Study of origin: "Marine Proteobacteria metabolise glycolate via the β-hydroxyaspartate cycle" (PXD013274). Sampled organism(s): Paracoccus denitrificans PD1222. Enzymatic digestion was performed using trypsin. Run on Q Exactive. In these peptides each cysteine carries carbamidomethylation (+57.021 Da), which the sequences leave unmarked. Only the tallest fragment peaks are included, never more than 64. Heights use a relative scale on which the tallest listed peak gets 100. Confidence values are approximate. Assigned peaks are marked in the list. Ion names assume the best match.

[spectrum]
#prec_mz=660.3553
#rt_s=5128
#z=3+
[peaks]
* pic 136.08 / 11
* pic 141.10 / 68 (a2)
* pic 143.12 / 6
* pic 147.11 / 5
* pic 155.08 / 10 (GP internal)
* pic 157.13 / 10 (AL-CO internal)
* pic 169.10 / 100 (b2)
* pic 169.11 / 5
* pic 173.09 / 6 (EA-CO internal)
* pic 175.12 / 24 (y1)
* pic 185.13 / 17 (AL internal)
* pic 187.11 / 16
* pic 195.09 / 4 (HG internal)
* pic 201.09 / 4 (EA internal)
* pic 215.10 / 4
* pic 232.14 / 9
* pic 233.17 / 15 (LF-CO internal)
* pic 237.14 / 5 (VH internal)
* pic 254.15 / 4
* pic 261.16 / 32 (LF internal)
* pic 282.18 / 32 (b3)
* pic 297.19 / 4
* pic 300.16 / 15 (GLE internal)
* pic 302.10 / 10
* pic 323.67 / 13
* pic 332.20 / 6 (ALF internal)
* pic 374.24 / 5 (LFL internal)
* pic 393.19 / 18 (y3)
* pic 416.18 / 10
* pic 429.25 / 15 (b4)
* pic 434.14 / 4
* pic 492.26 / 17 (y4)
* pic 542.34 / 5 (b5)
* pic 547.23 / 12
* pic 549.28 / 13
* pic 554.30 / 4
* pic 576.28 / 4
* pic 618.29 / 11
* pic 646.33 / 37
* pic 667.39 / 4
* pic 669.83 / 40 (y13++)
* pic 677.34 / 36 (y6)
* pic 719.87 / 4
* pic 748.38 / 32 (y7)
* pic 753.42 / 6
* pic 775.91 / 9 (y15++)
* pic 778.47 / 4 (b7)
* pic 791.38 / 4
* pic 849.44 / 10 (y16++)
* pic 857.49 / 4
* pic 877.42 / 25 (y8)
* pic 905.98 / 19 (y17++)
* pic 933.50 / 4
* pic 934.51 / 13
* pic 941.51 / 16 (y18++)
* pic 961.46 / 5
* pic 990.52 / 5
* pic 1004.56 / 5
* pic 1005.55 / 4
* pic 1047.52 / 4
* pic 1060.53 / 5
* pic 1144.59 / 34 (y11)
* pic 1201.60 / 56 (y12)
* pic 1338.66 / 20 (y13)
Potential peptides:
1) PALFLVHGPGLEAGQVMSR [99%]
Precursor mass error: -0.9 ppm; Share of listed intensity explained: 74%; Backbone bonds with an ion: 14 of 18; From protein: Uncharacterized protein (Pden_3470, A1B7P7); Organism: Paracoccus denitrificans; Precursor neutral mass: 1978.044 Da